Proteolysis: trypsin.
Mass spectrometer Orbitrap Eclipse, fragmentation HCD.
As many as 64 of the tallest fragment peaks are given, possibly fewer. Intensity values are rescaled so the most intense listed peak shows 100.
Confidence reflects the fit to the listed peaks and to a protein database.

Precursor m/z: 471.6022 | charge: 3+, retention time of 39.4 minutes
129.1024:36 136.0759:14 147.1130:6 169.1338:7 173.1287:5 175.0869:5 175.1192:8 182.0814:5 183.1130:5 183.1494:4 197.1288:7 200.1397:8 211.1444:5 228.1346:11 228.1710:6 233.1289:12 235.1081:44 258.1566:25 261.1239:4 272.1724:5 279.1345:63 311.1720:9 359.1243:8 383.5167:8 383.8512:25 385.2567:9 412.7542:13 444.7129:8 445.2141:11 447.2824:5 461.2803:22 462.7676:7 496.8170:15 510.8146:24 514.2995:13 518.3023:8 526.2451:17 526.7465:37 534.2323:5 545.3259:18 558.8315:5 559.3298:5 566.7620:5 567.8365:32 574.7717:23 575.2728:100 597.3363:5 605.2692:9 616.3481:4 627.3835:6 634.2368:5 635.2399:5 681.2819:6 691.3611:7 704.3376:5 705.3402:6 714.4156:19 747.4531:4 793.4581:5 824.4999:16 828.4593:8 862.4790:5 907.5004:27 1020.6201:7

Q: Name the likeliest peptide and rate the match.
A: VKTERPLPVNPY, high, 99%

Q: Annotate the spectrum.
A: y1 (182.0814), y2 (279.1345), b2 (228.1710), b7 (824.4999), b7^2+ (412.7542), b8^2+ (461.2803), b9 (1020.6201), b9^2+ (510.8146), b10^2+ (567.8365), y2-18 (261.1239), b2-17 (211.1444), b5-17 (597.3363), b10-18^2+ (558.8315), int(PVN) (311.1720), Y immonium (136.0759), b10-18^2+ iso1 (559.3298)